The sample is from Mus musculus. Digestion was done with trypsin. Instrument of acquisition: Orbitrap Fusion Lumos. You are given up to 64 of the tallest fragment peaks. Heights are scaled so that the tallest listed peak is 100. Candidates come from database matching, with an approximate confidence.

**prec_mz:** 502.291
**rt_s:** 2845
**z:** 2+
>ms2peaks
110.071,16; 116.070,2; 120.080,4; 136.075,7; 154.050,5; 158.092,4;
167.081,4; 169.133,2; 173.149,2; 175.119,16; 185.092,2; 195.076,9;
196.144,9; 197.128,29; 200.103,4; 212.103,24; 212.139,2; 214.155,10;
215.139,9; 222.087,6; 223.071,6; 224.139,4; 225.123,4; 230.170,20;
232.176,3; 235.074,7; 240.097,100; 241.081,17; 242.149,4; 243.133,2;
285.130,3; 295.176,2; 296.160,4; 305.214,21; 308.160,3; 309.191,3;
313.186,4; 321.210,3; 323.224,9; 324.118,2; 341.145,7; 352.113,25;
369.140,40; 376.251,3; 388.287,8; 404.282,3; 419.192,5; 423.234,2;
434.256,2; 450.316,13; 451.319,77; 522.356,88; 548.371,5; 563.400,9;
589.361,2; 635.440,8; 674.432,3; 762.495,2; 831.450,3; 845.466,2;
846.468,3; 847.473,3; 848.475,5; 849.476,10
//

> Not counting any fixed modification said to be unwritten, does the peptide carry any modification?
Yes, modified as follows: acetylation on the N-terminus and a TMTpro tag on K7.

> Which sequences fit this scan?
(+42.01)-GDPGLAK(+304.21)
Assignment confidence: 85%
Other candidates: none found

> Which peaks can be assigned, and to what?
y1: 451.319
y2: 522.356
y3: 635.440
b4: 369.140
a4: 341.145
internal-GLA: 242.149
whole tag: 305.214